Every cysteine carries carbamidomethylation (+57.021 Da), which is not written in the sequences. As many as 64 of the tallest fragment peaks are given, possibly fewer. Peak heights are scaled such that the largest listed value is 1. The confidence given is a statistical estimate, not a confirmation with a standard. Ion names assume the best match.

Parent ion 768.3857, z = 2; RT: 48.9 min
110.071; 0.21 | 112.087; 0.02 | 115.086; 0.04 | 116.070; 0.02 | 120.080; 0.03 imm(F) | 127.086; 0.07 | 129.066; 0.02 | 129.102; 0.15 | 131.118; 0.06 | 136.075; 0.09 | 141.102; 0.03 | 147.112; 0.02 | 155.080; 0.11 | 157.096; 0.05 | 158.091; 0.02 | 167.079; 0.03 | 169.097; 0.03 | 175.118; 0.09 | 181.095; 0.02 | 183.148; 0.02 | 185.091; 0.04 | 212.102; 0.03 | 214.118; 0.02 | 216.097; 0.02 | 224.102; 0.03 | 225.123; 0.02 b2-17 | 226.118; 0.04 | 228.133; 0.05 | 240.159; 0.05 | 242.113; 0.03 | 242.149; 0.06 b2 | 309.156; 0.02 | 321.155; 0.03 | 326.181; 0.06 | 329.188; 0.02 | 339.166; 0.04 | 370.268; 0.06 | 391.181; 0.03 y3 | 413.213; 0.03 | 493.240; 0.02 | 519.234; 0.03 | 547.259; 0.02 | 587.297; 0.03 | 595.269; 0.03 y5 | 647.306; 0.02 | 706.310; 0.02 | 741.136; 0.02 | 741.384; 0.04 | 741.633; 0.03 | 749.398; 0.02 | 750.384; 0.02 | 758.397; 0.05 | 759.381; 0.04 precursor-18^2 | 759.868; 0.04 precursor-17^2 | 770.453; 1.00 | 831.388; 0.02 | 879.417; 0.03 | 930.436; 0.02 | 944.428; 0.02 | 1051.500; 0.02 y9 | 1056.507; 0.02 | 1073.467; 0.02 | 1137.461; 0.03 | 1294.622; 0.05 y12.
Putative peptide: LQSGVNTLQGFKED - 75%; PSGPGPELSGPSTPQK - 10%
Different peptides fit this precursor.

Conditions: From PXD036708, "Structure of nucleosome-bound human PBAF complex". The sample derives from Homo sapiens. Recorded for this sample: strain: Expi293F; material: purified recombinant PBAF complex bound to acetylated nucleosome; treatment: DSS cross-linking with ADP-BeF3. Protease for the digest: trypsin. The measurements used Q Exactive as the mass spectrometer and HCD for fragmentation.